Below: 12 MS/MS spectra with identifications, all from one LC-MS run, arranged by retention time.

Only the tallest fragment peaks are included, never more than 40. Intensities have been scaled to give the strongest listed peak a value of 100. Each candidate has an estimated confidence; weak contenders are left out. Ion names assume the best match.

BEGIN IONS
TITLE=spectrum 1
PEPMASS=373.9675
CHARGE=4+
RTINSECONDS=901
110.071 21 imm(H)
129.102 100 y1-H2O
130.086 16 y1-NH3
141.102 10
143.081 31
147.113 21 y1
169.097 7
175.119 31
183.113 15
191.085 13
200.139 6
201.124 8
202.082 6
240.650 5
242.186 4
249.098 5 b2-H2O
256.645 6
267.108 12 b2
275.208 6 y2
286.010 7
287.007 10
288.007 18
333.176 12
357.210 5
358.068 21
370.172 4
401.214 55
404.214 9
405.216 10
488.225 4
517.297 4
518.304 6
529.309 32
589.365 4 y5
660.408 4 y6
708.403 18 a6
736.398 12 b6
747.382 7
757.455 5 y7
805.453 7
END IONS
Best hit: HEKIEVPASNIKK [0.99]
Modifications: none
Calculated monoisotopic mass: 1491.8409 Da
Share of listed intensity explained: 39%

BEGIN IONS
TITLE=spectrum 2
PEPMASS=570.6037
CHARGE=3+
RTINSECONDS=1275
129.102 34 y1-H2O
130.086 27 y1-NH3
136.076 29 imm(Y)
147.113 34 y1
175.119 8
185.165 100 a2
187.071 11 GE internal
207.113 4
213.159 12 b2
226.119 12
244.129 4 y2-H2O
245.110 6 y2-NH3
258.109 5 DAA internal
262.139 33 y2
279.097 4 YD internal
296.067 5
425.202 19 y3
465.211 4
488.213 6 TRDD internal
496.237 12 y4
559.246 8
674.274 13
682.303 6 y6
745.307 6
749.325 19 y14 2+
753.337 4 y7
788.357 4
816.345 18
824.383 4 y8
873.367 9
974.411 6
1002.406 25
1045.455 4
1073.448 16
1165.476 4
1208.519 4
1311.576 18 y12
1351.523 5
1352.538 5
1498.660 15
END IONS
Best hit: VIGETRDDAAGEAYDK [0.99]
Modifications: none
Calculated monoisotopic mass: 1708.7904 Da
Share of listed intensity explained: 69%

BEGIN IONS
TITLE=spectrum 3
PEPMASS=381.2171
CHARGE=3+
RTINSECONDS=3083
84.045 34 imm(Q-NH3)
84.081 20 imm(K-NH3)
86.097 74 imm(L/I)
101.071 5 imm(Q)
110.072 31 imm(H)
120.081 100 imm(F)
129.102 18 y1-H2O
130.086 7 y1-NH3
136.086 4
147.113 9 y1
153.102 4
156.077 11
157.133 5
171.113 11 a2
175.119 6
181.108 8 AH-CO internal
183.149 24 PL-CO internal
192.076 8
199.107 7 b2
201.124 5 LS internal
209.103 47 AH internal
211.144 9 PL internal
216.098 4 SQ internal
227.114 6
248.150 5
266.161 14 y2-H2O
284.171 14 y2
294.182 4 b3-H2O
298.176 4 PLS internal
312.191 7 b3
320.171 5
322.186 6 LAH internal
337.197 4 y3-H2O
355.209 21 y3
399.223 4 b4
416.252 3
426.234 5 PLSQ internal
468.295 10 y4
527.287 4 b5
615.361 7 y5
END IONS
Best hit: TPLSQFLAHK [0.99]
Modifications: none
Calculated monoisotopic mass: 1140.6291 Da
Share of listed intensity explained: 90%

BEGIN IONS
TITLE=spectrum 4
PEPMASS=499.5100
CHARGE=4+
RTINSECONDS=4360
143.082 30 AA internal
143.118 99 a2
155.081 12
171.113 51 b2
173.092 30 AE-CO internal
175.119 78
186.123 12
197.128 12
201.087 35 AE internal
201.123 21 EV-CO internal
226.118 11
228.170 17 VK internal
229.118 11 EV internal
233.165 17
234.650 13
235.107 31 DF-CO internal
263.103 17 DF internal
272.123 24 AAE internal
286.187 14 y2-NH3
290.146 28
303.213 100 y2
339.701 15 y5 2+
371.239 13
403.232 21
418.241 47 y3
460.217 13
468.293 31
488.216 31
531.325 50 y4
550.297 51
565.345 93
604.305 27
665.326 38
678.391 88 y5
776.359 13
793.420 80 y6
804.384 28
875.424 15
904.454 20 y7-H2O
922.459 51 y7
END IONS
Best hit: VAAEVKDFNVEDFIDRK [0.90]
Modifications: none
Calculated monoisotopic mass: 1994.0109 Da
Share of listed intensity explained: 60%

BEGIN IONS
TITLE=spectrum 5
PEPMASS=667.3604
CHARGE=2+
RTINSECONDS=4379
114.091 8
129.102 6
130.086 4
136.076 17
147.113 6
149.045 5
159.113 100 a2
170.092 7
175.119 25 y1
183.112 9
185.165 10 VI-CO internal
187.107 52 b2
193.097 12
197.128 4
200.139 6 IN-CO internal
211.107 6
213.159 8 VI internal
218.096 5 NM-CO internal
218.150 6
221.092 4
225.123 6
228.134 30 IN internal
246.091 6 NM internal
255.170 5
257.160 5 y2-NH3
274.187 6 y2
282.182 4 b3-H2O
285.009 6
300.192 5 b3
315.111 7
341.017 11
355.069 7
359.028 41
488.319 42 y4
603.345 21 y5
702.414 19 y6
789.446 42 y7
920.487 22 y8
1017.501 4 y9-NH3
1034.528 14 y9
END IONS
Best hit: SVINMSVDTIVR [0.99]
Modifications: none
Calculated monoisotopic mass: 1332.7071 Da
Share of listed intensity explained: 71%

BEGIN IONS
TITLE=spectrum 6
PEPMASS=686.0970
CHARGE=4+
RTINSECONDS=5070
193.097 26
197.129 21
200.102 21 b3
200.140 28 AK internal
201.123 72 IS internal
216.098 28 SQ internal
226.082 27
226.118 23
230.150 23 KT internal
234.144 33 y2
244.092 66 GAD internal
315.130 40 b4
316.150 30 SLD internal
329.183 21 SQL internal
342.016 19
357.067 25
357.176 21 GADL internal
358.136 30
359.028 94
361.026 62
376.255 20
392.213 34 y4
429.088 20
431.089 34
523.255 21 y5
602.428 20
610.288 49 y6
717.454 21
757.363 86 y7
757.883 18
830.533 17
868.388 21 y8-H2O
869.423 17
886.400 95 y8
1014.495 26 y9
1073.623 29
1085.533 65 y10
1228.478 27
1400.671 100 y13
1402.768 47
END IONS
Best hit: AGADLGDKTASQLISLDAKEFSMGTSK [0.90]
Modifications: none
Calculated monoisotopic mass: 2740.3589 Da
Share of listed intensity explained: 60%
Apparently also in the isolation window: ALNENISELNEIDILTKK, charge 3, m/z 686.38; its peaks: y3 at 376.255, y5 at 602.428, y6 at 717.454, y7 at 830.533, y9 at 1073.623

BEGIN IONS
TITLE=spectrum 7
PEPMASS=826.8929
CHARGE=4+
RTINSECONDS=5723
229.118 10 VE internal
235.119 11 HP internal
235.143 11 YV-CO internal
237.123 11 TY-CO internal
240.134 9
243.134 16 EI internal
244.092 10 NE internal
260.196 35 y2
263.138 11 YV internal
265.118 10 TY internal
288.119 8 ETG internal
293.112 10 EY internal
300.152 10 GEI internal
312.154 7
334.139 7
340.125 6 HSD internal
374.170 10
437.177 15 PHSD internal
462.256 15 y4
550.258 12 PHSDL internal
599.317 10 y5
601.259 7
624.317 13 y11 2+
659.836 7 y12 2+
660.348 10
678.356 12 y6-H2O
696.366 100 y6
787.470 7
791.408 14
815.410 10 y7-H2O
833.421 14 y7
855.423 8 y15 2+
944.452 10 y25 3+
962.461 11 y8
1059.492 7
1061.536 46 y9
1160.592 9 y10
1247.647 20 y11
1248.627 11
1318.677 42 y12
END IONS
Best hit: GSVETYSVNEETGEIEYVASVVEHPHSDLK [0.90]
Modifications: none
Calculated monoisotopic mass: 3303.5419 Da
Share of listed intensity explained: 85%

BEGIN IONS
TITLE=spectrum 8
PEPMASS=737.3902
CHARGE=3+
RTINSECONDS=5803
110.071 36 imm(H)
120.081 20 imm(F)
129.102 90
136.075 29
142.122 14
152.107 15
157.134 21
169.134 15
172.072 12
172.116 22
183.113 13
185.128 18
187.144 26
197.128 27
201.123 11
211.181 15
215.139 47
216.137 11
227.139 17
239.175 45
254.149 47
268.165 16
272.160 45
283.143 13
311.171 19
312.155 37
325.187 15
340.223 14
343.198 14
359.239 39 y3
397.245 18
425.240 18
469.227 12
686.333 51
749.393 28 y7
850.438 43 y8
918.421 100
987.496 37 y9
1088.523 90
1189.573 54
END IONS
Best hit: SKGNALDPVDLIHTFGADALR [0.90]
Modifications: none
Calculated monoisotopic mass: 2209.1491 Da
Share of listed intensity explained: 17%

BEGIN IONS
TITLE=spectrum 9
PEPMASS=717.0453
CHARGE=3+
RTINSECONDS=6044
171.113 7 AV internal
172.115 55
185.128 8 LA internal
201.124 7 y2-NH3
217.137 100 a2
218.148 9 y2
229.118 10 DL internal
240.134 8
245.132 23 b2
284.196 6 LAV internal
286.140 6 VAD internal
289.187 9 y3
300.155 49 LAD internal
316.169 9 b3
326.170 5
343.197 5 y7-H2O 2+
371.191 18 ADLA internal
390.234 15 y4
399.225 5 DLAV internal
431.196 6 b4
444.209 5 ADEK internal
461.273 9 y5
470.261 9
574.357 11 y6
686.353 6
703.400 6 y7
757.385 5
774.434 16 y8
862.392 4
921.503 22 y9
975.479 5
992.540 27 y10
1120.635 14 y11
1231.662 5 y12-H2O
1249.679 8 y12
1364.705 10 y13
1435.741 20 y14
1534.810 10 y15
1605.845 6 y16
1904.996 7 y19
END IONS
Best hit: MLADLAVADEKAFAELATAAK [0.99]
Modifications: none
Calculated monoisotopic mass: 2148.1137 Da
Share of listed intensity explained: 83%

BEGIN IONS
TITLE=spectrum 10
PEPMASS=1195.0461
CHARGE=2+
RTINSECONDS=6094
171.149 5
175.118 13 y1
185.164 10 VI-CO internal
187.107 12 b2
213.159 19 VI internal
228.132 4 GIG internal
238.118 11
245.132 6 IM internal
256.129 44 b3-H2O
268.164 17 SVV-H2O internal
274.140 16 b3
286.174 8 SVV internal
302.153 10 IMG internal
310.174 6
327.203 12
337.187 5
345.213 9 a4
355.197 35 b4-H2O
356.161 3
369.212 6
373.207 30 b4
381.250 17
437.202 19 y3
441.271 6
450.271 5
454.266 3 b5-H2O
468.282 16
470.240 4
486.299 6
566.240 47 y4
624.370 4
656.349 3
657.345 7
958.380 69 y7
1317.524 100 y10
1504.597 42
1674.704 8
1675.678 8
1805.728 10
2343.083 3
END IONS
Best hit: VSSVVIMGIGEPFDNYDEMMR [0.90]
Modifications: none
Calculated monoisotopic mass: 2388.0800 Da
Share of listed intensity explained: 72%

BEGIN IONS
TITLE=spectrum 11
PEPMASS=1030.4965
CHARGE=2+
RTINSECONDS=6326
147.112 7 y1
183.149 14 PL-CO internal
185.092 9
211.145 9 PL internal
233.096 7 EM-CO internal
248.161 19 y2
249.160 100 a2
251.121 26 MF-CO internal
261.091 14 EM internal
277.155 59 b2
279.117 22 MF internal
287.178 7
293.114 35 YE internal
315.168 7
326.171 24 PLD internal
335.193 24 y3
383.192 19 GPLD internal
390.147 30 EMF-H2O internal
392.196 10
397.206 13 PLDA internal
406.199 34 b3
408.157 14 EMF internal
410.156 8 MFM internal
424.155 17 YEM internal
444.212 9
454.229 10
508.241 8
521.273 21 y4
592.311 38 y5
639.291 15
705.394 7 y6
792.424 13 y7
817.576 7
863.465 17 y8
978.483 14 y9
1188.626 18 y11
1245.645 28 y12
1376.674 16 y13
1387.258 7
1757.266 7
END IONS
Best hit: LYEMFMGPLDASIAWSTK [0.99]
Modifications: none
Calculated monoisotopic mass: 2058.9795 Da
Share of listed intensity explained: 87%

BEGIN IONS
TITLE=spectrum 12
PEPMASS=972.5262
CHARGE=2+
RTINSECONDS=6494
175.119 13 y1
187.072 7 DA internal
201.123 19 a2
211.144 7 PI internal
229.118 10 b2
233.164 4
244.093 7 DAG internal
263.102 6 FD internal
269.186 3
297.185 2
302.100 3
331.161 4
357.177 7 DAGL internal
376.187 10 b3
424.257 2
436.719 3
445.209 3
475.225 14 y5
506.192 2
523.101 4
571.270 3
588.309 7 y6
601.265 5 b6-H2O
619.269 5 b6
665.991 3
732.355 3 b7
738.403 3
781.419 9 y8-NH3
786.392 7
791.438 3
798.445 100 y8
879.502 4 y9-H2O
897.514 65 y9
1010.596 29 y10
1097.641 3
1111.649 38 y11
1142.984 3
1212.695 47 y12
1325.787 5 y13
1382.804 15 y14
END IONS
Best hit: DLFDAGLTTIVPIIGGGER [0.99]
Modifications: none
Calculated monoisotopic mass: 1943.0364 Da
Share of listed intensity explained: 88%

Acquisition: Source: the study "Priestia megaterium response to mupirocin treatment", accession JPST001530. Species of origin: Priestia megaterium NBRC 15308 = ATCC 14581. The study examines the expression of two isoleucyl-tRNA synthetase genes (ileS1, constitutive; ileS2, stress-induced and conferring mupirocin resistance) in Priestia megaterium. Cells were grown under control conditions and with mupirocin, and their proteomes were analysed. Proteomic analysis of Priestia megaterium cells on a Q Exactive mass spectrometer. Conditions of this sample: strain: NBRC 15308 (ATCC 14581). Peptides were produced with trypsin as the protease. Instrument of acquisition: Q Exactive.